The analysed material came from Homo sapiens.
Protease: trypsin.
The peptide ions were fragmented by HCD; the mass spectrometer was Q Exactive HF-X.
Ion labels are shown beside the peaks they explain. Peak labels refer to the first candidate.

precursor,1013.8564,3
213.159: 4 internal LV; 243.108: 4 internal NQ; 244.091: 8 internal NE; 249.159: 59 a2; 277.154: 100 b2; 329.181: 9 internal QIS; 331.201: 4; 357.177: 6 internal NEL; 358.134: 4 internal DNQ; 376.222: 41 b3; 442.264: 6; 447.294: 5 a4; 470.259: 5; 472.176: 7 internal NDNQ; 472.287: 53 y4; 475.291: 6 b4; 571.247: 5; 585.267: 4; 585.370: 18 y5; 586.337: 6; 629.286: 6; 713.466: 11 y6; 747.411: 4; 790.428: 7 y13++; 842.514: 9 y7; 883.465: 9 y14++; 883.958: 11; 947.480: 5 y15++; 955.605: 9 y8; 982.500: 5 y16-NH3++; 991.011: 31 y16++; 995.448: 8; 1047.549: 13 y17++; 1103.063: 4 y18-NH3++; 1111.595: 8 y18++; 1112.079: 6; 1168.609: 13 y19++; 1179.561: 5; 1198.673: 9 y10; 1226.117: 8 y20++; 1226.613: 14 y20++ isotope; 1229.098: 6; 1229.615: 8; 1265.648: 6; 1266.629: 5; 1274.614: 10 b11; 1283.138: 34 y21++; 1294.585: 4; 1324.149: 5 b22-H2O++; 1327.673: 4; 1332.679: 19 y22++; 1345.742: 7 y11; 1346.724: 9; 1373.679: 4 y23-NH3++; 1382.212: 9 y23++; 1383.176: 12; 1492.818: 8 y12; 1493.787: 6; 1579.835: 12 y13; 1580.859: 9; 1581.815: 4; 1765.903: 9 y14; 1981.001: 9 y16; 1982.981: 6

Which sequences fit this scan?
  YLVVNDNQISQWSFFNELEKLPSLR (confidence 99%)